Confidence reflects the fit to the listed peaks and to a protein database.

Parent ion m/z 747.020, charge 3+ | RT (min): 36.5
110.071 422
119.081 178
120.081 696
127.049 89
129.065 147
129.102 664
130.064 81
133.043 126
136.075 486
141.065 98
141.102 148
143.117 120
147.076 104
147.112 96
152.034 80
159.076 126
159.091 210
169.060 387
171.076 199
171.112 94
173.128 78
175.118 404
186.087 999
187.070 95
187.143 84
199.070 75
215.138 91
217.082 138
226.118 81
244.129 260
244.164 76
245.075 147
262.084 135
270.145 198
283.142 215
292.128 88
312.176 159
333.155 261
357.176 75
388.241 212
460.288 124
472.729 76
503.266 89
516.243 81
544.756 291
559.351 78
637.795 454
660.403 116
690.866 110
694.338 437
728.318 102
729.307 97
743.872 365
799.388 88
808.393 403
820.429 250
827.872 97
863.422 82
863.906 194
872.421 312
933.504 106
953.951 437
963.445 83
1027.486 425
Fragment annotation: F immonium at 120.081, Y immonium at 136.075, int. AS-H2O at 141.065, int. AS at 159.076, W immonium at 159.091, b(2)-NH3 at 169.060, y(1) at 175.118, b(2) at 186.087, int. YQ at 292.128, b(3) at 333.155, int. QEV at 357.176, y(3) at 388.241, y(9)^2 at 472.729, y(4) at 503.266, y(10)^2 at 516.243, y(11)^2 at 544.756, y(12)^2 at 637.795, y(13)^2 at 694.338, y(14)^2 at 743.872, y(15)-H2O^2 at 799.388, y(15)^2 at 808.393, y(16)-H2O^2 at 863.422, y(16)-NH3^2 at 863.906, y(16)^2 at 872.421, y(17)^2 at 953.951, y(18)^2 at 1027.486
Putative peptide: GQFYQEVLWGSPAASDDGRR
Confidence: confident
Not ruled out: none in contention
Modifications: none
Observed mass: 2238.038 Da
Stretches of unproven order: G1-Q2, P12-D16, G18-R19

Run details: In terms of species, the sample is from Homo sapiens. The sample: material: urine; clinical group: healthy; extract: protein fraction (ultrafiltration retentate, digested); fraction: fraction 7-9; method: LC-MS/MS, Q Exactive. Precursors were fragmented using HCD.